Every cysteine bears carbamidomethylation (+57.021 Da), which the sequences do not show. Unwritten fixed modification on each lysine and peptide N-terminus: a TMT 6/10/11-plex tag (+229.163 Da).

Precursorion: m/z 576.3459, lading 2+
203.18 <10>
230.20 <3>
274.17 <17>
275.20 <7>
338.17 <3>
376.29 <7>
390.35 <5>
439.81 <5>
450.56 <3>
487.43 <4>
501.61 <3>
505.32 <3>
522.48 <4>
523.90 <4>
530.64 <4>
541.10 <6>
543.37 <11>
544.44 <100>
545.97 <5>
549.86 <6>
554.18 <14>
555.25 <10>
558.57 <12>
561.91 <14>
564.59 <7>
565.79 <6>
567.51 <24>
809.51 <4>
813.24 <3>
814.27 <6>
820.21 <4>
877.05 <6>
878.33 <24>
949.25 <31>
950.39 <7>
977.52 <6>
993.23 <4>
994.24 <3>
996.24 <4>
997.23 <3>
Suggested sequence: LNHANVVR 0.99
PTMs: only the fixed ones
Formula: C47[13C]4H87N16[15N]O13
Calculated monoisotopic mass: 1150.6774 Da
Explained intensity: 23%
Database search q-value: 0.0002
Source protein: Inactive tyrosine-protein kinase 7 (PTK7, Q13308)
Residues: 853-860
Measured neutral mass: 1150.677 Da
Order not shown by the fragments: N2-H3, N5-V6
Peak identities: y2 (274.17); y4 (487.43); y5 (558.57); y7 (809.51); b6 (878.33); b7 (977.52); precursor-18(2+) (567.51)

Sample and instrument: Source species: Homo sapiens. Experimental condition: run type: fraction series; material: hiPSC-derived pancreatic endocrine cells and adult pancreatic islets (mixed in TMT pool); extract: basic pH reversed-phase peptide fraction. The protease here was trypsin. How were the spectra acquired? On Orbitrap Fusion, using CID. Fragment masses are of low resolution, good to about 0.5 m/z.